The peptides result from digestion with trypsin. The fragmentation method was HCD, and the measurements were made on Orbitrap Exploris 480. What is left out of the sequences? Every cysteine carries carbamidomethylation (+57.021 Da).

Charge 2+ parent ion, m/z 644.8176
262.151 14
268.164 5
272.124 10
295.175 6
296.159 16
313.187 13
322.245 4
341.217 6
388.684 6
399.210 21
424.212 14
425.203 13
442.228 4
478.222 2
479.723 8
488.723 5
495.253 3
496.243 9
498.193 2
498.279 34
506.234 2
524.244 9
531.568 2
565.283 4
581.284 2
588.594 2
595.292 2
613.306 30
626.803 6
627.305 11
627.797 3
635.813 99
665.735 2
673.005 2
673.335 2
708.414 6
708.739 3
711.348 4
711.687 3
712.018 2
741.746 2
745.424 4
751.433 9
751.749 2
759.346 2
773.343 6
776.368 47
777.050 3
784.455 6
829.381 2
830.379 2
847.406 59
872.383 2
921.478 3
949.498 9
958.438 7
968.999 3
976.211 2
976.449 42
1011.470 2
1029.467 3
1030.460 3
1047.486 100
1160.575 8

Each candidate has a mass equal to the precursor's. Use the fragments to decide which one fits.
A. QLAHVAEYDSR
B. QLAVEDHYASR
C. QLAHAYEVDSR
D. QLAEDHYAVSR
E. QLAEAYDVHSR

It's E: QLAEAYDVHSR. Counting the matched b and y ions gives 7 for A, 8 for B, 7 for C, 10 for D and 14 for E.

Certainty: very strong, 99%
Identified fragments: 262.151 = y2; 272.124 = internal AEA; 295.175 = b3-H2O; 296.159 = b3-NH3; 313.187 = b3; 388.684 = y6^2; 399.210 = y3; 425.203 = b4-NH3; 442.228 = b4; 479.723 = y8-H2O^2; 488.723 = y8^2; 495.253 = b5-H2O; 496.243 = b5-NH3; 498.279 = y4; 524.244 = y9^2; 595.292 = y5-H2O; 613.306 = y5; 635.813 = p-H2O^2; 759.346 = y6-NH3; 773.343 = b7-H2O; 776.368 = y6; 830.379 = y7-NH3; 847.406 = y7; 958.438 = y8-H2O; 976.449 = y8; 1029.467 = y9-H2O; 1030.460 = y9-NH3; 1047.486 = y9; 1160.575 = y10